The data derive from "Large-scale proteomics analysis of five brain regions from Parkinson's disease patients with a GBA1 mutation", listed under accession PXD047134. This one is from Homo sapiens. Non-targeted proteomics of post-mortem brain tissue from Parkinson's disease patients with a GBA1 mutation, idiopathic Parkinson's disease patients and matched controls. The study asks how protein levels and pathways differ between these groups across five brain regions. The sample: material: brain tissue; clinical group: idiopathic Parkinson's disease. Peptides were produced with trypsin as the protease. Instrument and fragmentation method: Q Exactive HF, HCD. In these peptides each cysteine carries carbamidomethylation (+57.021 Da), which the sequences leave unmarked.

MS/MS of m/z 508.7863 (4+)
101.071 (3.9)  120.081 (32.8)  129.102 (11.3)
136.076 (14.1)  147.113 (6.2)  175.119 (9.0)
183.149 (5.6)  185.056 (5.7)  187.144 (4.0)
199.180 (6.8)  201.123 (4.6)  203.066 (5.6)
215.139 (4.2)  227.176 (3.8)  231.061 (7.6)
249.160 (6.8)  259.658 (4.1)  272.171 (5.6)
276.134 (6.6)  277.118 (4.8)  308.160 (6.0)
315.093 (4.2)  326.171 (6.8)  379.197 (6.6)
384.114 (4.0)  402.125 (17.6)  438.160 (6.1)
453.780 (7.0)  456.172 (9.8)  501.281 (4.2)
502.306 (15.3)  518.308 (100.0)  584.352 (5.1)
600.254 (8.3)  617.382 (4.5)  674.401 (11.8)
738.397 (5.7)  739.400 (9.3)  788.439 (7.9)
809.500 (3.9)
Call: ILEPTAFQEPPPKPSRPK (90%)
Modified residues: none
Theoretical neutral mass: 2031.1153 Da
Precursor error: +0.4 ppm
Bond coverage: 6 of 17
Neutral mass: 2031.116 Da
Residues the ladder does not order: E3-E9, P12-K13, P14-P17
Peak assignments: 120.081 is imm F, 502.306 is y9++, 129.102 is y1-H2O, 453.780 is y8++, 199.180 is a2, 147.113 is y1, 584.352 is y5, 809.500 is y7, 101.071 is imm Q, 227.176 is b2
Likely interfering peptide: DDNGVPFVR, charge 2, m/z 509.75; its peaks: 175.119 is y1, 231.061 is b2, 402.125 is b4, 518.308 is y4, 674.401 is y6, 788.439 is y7